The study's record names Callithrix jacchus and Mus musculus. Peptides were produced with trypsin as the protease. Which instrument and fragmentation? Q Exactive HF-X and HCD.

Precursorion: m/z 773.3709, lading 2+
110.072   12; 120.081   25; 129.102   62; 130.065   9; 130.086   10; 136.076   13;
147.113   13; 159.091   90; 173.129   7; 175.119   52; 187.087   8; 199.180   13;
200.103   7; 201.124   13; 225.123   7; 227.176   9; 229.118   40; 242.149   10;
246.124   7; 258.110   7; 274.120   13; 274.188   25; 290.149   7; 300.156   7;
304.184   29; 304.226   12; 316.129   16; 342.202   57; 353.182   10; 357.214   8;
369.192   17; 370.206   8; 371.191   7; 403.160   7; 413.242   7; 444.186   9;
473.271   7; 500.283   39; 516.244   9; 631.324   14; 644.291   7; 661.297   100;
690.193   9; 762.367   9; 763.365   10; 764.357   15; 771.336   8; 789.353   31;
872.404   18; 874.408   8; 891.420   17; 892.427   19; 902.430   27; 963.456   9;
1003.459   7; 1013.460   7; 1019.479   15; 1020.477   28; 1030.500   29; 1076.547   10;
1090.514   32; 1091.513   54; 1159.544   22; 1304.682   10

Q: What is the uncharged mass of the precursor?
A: Mass (neutral) 1544.727 Da, computed as (m/z − 1.00728) × 2.

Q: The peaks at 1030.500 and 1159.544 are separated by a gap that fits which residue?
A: The two peaks differ by 129.044; this matches glutamate (E), residue mass 129.043.

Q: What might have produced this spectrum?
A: LSWEQLQPC[Carboxymethyl]LDR (0.98)

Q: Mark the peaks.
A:
175.12	y(1)
290.15	y(2)
661.30	y(5)
789.35	y(6)
902.43	y(7)
1030.50	y(8)
1159.54	y(9)
201.12	b(2)
516.24	b(4)
771.34	y(6)-H2O
1013.46	y(8)-NH3
369.19	b(3)-H2O
173.13	a(2)
764.36	p-H2O 2+
353.18	internal-EQL-H2O
370.21	internal-QLQ
371.19	internal-EQL
403.16	internal-SWE
444.19	internal-WEQ
159.09	immonium W

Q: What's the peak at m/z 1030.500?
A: The peak at m/z 1030.500 comes from y(8), that is, the last 8 residues (QLQPCLDR), charge 1+.

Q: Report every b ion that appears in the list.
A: b2 and b4.

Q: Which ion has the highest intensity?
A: Ion y(5) is the peak at m/z 661.297: the last 5 residues (PCLDR), charge 1+.

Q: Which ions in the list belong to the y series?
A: y1, y2, y5, y6, y7, y8 and y9.